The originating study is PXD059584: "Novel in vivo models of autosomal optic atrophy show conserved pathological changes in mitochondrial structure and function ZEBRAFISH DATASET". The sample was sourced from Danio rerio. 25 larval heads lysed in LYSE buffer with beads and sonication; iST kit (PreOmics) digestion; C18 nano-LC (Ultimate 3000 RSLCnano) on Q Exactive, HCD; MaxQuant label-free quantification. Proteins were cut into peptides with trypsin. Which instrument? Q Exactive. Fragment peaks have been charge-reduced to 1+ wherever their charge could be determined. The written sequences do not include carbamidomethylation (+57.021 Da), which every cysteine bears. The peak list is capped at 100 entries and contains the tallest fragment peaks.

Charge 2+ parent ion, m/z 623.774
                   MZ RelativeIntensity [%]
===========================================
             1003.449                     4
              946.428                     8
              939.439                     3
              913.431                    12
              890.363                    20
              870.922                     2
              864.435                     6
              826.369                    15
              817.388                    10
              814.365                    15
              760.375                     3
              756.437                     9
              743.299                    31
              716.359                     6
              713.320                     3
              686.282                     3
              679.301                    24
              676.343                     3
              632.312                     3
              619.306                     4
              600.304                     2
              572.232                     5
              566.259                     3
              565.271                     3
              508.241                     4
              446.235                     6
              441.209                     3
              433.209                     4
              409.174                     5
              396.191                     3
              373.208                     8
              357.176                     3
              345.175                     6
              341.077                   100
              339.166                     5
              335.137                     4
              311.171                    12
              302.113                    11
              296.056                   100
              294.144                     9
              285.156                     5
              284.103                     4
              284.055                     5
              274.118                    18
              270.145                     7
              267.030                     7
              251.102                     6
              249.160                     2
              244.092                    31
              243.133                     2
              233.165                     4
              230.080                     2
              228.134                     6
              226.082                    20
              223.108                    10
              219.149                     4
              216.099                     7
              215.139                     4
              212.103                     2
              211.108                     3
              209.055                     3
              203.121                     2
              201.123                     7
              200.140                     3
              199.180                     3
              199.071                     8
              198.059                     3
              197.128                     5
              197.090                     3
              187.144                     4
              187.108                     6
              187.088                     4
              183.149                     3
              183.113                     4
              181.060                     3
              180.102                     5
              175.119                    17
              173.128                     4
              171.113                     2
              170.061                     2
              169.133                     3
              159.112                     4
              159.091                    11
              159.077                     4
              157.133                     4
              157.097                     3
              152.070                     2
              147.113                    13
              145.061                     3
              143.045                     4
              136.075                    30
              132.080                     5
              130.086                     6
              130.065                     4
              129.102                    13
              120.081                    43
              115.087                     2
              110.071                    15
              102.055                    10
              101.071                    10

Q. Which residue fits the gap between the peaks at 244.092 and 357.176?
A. The distance between the peaks is 113.084, which fits the residue mass of leucine or isoleucine (L/I), 113.084.

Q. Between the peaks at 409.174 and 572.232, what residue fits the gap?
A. Delta = 163.058; match: tyrosine (Y) (residue mass 163.063).

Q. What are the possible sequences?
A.
1) ENLFGNYM[Oxidation]DK (99%)

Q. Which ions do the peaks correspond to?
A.
102.055 a1
120.081 immonium F
129.102 y1-H2O
130.086 y1-NH3
136.075 immonium Y
147.113 y1
216.099 a2
226.082 b2-H2O
244.092 b2
335.137 int GNY
339.166 b3-H2O
345.175 y3-CH4SO
357.176 b3
409.174 y3
508.241 y4-CH4SO
572.232 y4
679.301 y6-CH4SO
686.282 y5
743.299 y6
826.369 y7-CH4SO
890.363 y7
1003.449 y8

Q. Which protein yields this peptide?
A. Solute carrier family 12 member 5 isoform X1 (slc12a5a, A0AC58JWE2), residues 379 to 388.

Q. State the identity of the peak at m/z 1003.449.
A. The peak at m/z 1003.449 is y8: the last 8 residues (LFGNYMDK), charge 1+.

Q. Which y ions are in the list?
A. y1, y3, y4, y5, y6, y7 and y8.